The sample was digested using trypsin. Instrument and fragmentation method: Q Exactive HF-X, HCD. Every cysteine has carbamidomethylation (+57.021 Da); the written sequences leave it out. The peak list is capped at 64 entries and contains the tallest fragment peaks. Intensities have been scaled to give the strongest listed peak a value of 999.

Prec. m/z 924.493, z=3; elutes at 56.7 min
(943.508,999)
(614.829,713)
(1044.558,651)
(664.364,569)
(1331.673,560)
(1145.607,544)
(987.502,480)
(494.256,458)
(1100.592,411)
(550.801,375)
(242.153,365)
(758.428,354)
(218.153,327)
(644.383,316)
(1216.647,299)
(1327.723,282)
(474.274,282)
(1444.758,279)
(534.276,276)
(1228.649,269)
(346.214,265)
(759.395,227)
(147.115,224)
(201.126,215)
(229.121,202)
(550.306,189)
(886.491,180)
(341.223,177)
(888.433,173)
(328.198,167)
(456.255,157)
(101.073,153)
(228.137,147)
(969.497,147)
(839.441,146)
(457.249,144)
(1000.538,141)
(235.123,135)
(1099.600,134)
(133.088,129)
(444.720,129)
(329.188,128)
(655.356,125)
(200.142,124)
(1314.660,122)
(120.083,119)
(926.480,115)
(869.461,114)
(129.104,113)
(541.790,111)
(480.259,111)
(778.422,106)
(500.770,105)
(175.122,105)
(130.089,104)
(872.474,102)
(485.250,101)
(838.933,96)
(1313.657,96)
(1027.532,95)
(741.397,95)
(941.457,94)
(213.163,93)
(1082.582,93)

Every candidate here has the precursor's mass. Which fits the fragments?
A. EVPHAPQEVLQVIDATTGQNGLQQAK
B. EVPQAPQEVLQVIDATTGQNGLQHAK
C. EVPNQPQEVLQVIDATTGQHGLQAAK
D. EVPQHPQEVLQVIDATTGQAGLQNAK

Pick A, EVPHAPQEVLQVIDATTGQNGLQQAK. Matching b and y ions: 26 for A, 3 for B, 3 for C and 5 for D.

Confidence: very strong, 99%
Matched peaks: [(101.073, "imm. Q"), (129.104, "y1-18"), (130.089, "y1-17"), (147.115, "y1"), (200.142, "y2-18"), (201.126, "a2"), (213.163, "internal VL"), (218.153, "y2"), (228.137, "internal QV"), (229.121, "b2"), (235.123, "internal PH"), (242.153, "internal LQ"), (329.188, "y3-17"), (341.223, "internal VLQ"), (346.214, "y3"), (444.720, "b8^2"), (456.255, "internal QVID"), (457.249, "y4-17"), (474.274, "y4"), (485.250, "b9-18^2"), (494.256, "b9^2"), (534.276, "b5"), (541.790, "b10-18^2"), (550.801, "b10^2"), (614.829, "b11^2"), (644.383, "y6"), (655.356, "b12-18^2"), (664.364, "b12^2"), (741.397, "y7-17"), (758.428, "y7"), (759.395, "b7"), (778.422, "b14^2"), (869.461, "y8-17"), (886.491, "y8"), (888.433, "b8"), (926.480, "y9-17"), (943.508, "y9"), (969.497, "b9-18"), (987.502, "b9"), (1027.532, "y10-17"), (1044.558, "y10"), (1082.582, "b10-18"), (1100.592, "b10"), (1145.607, "y11"), (1216.647, "y12"), (1228.649, "b11"), (1313.657, "y13-18"), (1314.660, "y13-18+i"), (1327.723, "b12"), (1331.673, "y13"), (1444.758, "y14")]